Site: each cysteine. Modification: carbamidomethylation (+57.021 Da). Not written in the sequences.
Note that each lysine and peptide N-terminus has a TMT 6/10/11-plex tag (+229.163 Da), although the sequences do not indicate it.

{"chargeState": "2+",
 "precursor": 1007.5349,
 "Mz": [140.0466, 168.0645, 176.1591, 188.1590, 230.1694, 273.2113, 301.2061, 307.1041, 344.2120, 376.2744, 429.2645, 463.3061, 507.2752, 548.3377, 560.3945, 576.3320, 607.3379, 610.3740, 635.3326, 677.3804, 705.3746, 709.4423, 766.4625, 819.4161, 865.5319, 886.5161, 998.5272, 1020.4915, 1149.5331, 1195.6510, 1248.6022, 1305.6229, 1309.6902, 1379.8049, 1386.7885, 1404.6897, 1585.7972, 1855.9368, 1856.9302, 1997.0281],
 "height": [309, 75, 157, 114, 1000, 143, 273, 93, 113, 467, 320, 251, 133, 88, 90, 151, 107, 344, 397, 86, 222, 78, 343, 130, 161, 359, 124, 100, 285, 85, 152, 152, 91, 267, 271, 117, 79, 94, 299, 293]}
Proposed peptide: AQFENSNEVGVFSK [0.99]
Modifications: only the fixed ones; Chemical formula: C84[13C]8H142N20[15N]2O28; Calculated mass: 2013.0573 Da; Precursor error: -1.0 ppm; Taxon: Nematostella vectensis; Observed mass: 2013.055 Da
What each peak is: 230.1694 = cleaved tag; 376.2744 = y1; 610.3740 = y3; 766.4625 = y5; 429.2645 = b2; 1149.5331 = b8; 301.2061 = b1; 463.3061 = y2; 705.3746 = b4; 865.5319 = y6; 1305.6229 = b10; 1248.6022 = b9; 576.3320 = b3; 273.2113 = a1; 819.4161 = b5; 998.5272 = p-18^2+; 1404.6897 = b11; 1020.4915 = b7; 1309.6902 = y10; 548.3377 = a3; 677.3804 = a4; 1195.6510 = y9; 1585.7972 = y12; 709.4423 = y4

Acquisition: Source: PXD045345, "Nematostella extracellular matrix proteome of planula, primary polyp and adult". Sample source (organism): Nematostella vectensis. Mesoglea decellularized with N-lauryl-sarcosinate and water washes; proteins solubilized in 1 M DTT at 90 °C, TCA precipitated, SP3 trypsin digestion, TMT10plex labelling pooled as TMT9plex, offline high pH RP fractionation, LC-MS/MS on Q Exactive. Sample conditions: material: decellularized mesoglea (extracellular matrix). Proteins were subjected to digestion with trypsin. Measured on Q Exactive.